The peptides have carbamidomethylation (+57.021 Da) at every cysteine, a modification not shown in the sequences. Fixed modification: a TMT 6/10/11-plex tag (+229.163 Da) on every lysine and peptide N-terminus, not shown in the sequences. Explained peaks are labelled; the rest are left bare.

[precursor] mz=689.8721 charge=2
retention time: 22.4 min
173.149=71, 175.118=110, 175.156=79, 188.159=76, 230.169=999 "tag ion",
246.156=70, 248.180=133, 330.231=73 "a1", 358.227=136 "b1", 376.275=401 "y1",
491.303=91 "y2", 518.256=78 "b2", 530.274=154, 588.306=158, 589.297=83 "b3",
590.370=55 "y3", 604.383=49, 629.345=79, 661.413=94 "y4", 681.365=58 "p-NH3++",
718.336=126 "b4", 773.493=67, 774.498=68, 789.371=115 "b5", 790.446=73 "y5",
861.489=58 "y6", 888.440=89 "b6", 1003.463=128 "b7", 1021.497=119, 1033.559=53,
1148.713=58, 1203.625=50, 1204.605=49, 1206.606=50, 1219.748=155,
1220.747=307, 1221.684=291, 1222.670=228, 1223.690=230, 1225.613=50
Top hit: QCAEAVDK
Match probability: 99%
PTMs: only the fixed ones
Molecular formula: C52[13C]8H101N13[15N]2O19S
Calculated monoisotopic mass: 1377.7328 Da
Bond coverage: 7 of 7
From protein: E3 ubiquitin-protein ligase XIAP (XIAP, P98170)
Taxon: Homo sapiens
Measured neutral mass: 1377.730 Da
Order taken from the database: none

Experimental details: Sample: Homo sapiens. The sample: strain: SaOS-2; material: osteosarcoma cells; tmt mix: MST4 overexpression and empty vector control, three replicates each. Protein cleavage by trypsin. Measured on Orbitrap Fusion (HCD).